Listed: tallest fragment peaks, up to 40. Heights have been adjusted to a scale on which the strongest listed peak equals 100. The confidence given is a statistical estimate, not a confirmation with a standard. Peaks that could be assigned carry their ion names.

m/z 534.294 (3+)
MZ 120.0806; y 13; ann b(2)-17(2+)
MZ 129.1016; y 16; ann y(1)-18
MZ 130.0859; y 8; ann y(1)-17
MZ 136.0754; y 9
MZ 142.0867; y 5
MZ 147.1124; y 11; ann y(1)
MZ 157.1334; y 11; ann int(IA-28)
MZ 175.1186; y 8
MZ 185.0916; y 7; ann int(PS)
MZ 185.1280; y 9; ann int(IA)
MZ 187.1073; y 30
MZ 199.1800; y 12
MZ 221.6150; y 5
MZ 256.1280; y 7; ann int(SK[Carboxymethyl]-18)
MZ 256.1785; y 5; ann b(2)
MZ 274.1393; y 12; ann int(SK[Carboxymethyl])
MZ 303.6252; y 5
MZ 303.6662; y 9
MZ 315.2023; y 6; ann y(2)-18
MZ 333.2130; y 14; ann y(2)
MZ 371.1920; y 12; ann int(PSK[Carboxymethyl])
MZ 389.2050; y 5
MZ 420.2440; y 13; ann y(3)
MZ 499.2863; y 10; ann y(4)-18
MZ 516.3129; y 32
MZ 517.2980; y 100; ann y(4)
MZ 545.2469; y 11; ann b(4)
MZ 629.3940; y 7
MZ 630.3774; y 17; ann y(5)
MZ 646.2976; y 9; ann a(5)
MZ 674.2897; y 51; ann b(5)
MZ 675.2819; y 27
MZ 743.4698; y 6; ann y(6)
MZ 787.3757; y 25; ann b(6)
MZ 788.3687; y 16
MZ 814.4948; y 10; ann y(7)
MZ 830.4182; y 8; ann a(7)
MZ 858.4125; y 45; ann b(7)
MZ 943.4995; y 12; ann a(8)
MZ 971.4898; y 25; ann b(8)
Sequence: RVC[Carbamidomethyl]EEIAIIPSK[Carboxymethyl]K
Confidence in the match: 75%
Observed mass: 1599.860 Da

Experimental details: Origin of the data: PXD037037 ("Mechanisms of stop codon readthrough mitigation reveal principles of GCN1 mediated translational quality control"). The study covers Caenorhabditis elegans and Homo sapiens. Protease used: trypsin. Fragmentation was carried out by HCD, with Q Exactive HF as the instrument.